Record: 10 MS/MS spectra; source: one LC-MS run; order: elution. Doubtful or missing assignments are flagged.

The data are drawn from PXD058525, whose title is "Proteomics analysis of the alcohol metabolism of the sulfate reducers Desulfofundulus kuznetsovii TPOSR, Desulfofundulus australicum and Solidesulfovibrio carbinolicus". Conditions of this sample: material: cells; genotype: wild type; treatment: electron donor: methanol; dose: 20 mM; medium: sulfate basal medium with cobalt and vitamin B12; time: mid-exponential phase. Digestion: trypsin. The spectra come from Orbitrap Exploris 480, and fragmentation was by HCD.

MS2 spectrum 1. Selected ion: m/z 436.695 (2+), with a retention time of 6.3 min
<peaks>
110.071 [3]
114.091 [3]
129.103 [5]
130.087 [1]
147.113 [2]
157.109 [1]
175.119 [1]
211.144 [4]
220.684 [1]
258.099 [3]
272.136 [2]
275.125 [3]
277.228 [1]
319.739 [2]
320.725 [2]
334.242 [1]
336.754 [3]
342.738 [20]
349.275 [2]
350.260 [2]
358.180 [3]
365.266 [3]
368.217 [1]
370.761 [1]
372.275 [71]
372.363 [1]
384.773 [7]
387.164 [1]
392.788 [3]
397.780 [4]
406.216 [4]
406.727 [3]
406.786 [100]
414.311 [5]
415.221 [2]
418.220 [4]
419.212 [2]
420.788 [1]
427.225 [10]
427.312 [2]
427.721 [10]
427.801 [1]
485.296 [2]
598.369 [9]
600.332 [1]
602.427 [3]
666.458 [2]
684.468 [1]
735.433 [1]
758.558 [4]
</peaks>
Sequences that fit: unknown

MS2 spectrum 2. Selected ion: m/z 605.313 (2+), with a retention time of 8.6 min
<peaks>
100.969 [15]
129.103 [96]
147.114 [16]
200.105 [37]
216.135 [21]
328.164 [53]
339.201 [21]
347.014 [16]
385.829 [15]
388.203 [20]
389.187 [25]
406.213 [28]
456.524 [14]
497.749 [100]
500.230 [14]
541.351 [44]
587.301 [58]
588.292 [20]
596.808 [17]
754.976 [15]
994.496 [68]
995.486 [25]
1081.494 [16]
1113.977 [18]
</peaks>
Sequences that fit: unassigned

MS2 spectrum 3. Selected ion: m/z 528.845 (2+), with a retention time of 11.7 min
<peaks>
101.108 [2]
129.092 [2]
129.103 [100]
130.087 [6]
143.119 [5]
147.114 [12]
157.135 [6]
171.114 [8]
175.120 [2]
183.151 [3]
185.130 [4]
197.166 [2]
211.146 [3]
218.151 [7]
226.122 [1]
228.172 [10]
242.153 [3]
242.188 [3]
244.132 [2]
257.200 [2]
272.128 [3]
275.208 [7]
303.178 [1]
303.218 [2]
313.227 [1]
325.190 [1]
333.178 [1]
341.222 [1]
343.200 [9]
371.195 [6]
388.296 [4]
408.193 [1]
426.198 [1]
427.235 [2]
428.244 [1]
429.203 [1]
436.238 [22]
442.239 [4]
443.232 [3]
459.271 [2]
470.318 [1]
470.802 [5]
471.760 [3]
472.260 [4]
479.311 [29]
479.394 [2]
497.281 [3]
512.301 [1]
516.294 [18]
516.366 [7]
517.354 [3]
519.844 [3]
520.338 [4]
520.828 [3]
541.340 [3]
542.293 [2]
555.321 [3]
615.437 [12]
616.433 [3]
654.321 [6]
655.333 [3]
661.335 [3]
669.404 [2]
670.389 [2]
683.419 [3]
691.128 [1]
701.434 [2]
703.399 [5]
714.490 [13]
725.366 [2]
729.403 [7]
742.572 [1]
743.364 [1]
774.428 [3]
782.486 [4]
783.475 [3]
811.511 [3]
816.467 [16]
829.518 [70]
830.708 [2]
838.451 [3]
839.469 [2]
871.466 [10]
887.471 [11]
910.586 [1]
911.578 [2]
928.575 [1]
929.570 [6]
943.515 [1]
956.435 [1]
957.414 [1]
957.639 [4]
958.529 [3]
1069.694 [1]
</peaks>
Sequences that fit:
1. VKDVVGALKK - 95%
Assigned peaks: 101.108 [immonium K], 129.103 [y1-18], 130.087 [y1-17], 147.114 [y1], 211.146 [b2-17], 228.172 [b2], 257.200 [y2-18], 275.208 [y2], 313.227 [int(ALK)], 325.190 [b3-18], 341.222 [int(VGAL)], 343.200 [b3], 371.195 [int(DVVG)], 388.296 [y3], 470.802 [y9-17^2], 479.311 [y9^2], 519.844 [prec-18^2], 520.338 [prec-17^2], 541.340 [b5], 669.404 [b7], 714.490 [y7], 782.486 [b8], 811.511 [y8-18], 829.518 [y8], 910.586 [b9]
Further peaks fit a co-eluting peptide: VAASNVGGVAGR, charge 2, m/z 529.29; its peaks: 171.114 [b2], 175.120 [y1], 242.153 [b3], 303.178 [y3], 459.271 [y5], 516.294 [y6], 729.403 [y8], 887.471 [y10]

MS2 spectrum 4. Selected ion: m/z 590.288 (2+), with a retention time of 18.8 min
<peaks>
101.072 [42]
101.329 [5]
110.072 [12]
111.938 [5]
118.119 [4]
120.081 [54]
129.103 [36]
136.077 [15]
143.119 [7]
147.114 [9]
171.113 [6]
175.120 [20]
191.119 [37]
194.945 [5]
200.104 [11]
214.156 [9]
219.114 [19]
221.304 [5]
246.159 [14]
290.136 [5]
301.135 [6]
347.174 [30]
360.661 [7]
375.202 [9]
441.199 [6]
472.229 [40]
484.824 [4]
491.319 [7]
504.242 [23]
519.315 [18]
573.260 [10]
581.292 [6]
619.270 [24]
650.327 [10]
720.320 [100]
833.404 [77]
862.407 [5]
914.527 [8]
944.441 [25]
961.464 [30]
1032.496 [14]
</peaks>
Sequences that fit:
1. KM(ox)LATDQNDK - 40%
Assigned peaks: 101.072 [immonium Q], 129.103 [y1-18], 147.114 [y1], 301.135 [y5-18^2], 360.661 [y6^2], 504.242 [y4], 581.292 [prec-18^2], 619.270 [y5], 720.320 [y6]

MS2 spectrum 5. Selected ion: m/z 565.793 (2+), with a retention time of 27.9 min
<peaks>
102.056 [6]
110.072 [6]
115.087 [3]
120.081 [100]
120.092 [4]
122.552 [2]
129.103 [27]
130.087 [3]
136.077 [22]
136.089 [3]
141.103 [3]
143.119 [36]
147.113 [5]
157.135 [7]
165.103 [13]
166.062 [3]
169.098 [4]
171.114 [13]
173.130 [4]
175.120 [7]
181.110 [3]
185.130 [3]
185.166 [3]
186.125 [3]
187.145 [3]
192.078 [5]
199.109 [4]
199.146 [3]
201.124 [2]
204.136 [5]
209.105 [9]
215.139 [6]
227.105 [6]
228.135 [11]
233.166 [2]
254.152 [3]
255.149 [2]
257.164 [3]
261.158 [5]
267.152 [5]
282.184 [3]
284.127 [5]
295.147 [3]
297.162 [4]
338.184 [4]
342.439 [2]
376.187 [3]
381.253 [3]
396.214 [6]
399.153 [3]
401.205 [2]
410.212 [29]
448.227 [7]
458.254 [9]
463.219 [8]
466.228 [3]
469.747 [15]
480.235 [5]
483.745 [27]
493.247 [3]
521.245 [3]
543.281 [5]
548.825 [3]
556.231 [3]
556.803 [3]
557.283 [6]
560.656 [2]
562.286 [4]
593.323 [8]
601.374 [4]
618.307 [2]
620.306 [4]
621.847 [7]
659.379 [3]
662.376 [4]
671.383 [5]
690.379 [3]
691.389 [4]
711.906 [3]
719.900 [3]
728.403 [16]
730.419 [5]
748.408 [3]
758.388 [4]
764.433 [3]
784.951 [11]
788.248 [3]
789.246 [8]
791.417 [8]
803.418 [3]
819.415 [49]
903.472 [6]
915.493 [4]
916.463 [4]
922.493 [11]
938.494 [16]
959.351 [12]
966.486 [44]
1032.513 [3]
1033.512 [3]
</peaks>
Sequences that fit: no confident match

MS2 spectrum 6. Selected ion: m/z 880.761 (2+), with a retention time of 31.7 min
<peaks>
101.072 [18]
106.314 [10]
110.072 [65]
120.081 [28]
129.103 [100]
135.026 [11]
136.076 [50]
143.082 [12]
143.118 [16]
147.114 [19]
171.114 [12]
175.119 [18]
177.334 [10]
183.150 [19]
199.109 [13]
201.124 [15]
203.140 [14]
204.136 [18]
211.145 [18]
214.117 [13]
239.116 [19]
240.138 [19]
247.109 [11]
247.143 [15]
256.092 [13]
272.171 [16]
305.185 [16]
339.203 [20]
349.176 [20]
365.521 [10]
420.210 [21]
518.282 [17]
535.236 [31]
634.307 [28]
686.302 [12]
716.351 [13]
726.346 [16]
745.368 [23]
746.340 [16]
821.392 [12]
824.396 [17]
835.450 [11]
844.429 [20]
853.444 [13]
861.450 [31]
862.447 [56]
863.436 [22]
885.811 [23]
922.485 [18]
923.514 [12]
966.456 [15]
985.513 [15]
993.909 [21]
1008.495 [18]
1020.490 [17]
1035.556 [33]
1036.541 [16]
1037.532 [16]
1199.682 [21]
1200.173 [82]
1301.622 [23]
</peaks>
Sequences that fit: unidentified

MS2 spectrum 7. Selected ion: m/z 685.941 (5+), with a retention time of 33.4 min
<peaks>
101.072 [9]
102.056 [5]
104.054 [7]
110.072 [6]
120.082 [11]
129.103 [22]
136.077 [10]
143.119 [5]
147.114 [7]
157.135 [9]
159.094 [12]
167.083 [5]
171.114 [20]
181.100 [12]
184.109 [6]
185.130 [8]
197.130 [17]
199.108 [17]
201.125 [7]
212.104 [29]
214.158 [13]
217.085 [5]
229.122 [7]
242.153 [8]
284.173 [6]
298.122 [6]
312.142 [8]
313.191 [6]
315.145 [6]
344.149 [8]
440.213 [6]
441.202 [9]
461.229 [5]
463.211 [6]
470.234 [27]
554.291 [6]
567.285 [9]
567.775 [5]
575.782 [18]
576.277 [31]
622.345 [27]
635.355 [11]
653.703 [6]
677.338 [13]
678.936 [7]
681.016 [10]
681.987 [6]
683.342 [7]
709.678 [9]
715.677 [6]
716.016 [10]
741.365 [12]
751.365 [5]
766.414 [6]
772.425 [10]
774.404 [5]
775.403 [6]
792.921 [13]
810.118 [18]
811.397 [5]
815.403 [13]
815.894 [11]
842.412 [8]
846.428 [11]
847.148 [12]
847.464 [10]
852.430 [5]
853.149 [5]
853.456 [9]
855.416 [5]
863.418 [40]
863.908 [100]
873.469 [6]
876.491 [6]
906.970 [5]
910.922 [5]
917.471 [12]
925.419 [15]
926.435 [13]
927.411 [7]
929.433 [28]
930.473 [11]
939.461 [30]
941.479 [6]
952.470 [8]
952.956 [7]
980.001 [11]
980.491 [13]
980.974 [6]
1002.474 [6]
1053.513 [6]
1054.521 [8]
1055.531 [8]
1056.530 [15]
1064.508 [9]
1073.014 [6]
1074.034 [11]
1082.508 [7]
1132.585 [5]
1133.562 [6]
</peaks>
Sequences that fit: unknown

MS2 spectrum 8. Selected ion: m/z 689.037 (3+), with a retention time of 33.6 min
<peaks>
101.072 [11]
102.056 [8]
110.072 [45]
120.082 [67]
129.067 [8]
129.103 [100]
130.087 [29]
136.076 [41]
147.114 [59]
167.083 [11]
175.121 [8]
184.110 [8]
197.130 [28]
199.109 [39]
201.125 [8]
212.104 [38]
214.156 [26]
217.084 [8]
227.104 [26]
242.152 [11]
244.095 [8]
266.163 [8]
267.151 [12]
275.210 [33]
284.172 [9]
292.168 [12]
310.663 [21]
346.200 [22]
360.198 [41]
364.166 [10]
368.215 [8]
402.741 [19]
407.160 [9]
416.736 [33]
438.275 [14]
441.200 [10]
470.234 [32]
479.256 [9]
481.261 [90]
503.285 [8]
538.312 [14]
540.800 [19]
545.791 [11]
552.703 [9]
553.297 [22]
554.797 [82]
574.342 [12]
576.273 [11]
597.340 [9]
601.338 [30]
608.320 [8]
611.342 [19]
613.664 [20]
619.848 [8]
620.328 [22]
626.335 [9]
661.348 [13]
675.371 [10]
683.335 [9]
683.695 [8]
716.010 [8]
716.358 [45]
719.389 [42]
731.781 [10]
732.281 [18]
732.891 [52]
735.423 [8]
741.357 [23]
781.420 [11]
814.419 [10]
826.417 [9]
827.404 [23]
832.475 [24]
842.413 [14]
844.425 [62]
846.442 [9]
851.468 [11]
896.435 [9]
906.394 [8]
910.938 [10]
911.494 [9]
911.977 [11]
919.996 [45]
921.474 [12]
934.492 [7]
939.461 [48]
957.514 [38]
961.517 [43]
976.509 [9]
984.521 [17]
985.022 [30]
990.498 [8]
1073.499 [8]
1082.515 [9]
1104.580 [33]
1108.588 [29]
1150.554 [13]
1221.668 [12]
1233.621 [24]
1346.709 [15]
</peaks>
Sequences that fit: unidentified

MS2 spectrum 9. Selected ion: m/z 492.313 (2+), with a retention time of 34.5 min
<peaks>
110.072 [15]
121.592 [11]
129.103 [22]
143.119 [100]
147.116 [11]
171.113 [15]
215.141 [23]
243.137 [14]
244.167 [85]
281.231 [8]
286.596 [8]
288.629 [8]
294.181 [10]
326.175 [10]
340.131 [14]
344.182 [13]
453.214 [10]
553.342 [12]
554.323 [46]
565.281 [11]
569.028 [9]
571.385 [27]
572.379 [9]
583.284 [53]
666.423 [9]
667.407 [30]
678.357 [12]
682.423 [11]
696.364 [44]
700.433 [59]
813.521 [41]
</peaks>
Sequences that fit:
1. GIIETLLPK - 90%
Assigned peaks: 129.103 [y1-18], 143.119 [a2], 147.116 [y1], 171.113 [b2], 215.141 [int(TL)], 243.137 [int(IE)], 244.167 [y2], 326.175 [int(IET-18)], 344.182 [int(IET)], 571.385 [y5], 682.423 [y6-18], 700.433 [y6], 813.521 [y7]

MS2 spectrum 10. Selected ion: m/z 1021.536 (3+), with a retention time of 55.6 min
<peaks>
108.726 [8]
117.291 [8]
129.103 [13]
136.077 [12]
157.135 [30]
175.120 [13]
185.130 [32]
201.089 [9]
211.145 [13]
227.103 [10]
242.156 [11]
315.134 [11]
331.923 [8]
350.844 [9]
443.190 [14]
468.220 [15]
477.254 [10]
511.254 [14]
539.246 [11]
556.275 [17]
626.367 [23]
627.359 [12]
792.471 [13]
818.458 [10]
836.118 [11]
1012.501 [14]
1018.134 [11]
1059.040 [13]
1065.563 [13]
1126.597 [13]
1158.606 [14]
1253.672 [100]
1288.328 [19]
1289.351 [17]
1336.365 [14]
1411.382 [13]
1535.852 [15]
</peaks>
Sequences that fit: not identified